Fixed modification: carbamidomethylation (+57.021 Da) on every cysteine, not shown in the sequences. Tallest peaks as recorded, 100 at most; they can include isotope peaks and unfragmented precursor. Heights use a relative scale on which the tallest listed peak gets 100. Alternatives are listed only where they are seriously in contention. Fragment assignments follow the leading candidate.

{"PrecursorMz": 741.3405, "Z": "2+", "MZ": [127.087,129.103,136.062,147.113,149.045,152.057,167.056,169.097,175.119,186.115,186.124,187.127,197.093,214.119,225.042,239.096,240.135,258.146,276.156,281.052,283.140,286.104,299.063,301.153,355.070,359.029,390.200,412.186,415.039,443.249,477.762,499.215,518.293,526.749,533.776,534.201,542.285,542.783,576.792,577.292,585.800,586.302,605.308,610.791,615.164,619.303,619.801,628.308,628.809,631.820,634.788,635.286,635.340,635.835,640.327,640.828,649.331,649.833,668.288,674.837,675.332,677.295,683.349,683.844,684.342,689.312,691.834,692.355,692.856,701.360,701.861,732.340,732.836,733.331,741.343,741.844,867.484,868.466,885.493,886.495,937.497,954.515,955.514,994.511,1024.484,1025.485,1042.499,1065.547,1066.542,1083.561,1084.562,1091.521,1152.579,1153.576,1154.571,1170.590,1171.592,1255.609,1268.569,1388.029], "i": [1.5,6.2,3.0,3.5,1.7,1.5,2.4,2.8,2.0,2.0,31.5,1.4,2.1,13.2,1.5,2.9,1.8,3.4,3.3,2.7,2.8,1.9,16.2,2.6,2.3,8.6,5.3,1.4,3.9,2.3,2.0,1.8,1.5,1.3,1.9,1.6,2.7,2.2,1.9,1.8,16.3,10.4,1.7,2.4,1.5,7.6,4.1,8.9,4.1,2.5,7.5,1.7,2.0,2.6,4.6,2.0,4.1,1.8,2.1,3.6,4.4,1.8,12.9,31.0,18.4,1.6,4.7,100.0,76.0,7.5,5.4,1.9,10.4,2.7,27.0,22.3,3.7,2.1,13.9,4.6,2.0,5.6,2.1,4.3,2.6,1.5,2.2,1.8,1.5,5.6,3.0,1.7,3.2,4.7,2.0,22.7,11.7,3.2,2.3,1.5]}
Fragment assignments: [(692.355, "precursor-H3PO4++"), (692.856, "precursor-H3PO4++ 13C"), (186.124, "a2"), (741.343, "precursor++"), (1170.590, "y10-H3PO4"), (741.844, "precursor++ 13C"), (585.800, "y10-H3PO4++"), (885.493, "y7"), (214.119, "b2"), (1171.592, "y10-H3PO4 13C"), (586.302, "y10-H3PO4++ 13C"), (732.836, "precursor-NH3++"), (619.303, "b11-H3PO4++"), (634.788, "y10++"), (129.103, "y1-H2O"), (954.515, "y8-H3PO4"), (1083.561, "y9-H3PO4"), (390.200, "y3"), (886.495, "y7 13C"), (994.511, "b9-H3PO4"), (619.801, "b11-H3PO4++ 13C"), (867.484, "y7-H2O"), (147.113, "y1"), (258.146, "y2-H2O"), (276.156, "y2"), (1084.562, "y9-H3PO4 13C"), (283.140, "b3-H2O"), (542.285, "y9-H3PO4++"), (733.331, "precursor-NH3++ 13C"), (301.153, "b3"), (443.249, "y7++"), (1268.569, "y10"), (542.783, "y9-H3PO4++ 13C"), (868.466, "y7-NH3"), (668.288, "b11++"), (955.514, "y8-H3PO4 13C"), (197.093, "b2-NH3"), (477.762, "y8-H3PO4++"), (732.340, "precursor-H2O++"), (499.215, "b5-H3PO4"), (635.286, "y10++ 13C"), (518.293, "y4"), (187.127, "a2 13C"), (412.186, "b4-H2O"), (526.749, "y8++")]
Likeliest peptide: NVSES[Phospho]PNRKNEK - near certain
Molecular formula: C56H97N20O25P | Theoretical neutral mass: 1480.6671 Da | Mass error: -0.5 ppm | Matched intensity: 67% | Bonds covered: 8 of 11 | Residues the ladder does not order: N1-V2, P6-R8

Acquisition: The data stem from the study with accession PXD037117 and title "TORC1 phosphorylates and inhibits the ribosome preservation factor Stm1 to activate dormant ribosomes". The study's record names Saccharomyces cerevisiae and Homo sapiens. Sample details: extract: phosphopeptides (Fe(III)-IMAC enrichment). Tandem mass spectra were obtained on Orbitrap Fusion Lumos.